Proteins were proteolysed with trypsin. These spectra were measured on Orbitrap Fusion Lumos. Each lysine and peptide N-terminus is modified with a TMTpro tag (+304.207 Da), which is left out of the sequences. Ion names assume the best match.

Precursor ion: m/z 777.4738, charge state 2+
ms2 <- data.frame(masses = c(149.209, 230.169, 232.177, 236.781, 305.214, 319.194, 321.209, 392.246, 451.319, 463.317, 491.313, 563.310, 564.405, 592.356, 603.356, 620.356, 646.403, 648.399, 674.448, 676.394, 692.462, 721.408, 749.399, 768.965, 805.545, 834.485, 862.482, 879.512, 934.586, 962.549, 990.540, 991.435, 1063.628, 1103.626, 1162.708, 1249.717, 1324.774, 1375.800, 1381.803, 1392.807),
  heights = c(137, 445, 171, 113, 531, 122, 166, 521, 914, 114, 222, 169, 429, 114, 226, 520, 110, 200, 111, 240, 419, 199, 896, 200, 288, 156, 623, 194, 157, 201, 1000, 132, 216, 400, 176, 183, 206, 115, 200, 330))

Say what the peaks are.
305.214 → intact tag
392.246 → b1+
451.319 → y1+
463.317 → a2+
491.313 → b2+
564.405 → y2+
592.356 → a3+
620.356 → b3+
674.448 → y3-H2O+
692.462 → y3+
721.408 → a4+
749.399 → b4+
768.965 → parent-NH3++
805.545 → y4+
834.485 → a5+
862.482 → b5+
934.586 → y5+
962.549 → a6+
990.540 → b6+
1063.628 → y6+
1103.626 → b7+
1162.708 → y7+

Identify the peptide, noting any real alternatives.
SVEELQLK [almost certain, 99%]

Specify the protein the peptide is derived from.
CAP-Gly domain-containing linker protein 1 (Clip1, Q922J3), residues 910 to 917.

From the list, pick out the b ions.
b1, b2, b3, b4, b5, b6 and b7.

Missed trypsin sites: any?
Zero missed sites.

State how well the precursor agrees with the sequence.
The error is +0.6 ppm relative to the theoretical m/z of 777.4734.